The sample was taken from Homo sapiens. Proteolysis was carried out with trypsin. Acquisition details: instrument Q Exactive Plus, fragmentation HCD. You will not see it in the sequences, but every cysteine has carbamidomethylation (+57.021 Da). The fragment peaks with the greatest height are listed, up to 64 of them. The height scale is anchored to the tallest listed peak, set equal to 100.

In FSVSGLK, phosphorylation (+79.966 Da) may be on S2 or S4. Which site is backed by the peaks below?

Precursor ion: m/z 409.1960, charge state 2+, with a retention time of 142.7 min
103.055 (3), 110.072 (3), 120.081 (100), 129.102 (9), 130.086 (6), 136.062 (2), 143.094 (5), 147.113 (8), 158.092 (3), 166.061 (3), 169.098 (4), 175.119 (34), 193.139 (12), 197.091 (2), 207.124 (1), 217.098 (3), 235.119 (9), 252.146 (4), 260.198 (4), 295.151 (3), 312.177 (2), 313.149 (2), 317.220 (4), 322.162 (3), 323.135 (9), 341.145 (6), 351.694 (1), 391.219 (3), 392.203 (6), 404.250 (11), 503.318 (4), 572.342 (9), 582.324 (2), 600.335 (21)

It is S2, and not S4, that fits y4 at 404.250 and y5 at 503.318. The modified residue is S2: FS[Phospho]VSGLK.

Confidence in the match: 99%
Assignments:
imm F 120.081
y4 404.250
y1-H2O 129.102
y6-H3PO4 572.342
y1 147.113
y1-NH3 130.086
y3 317.220
y2 260.198
y5 503.318
b2-H3PO4 217.098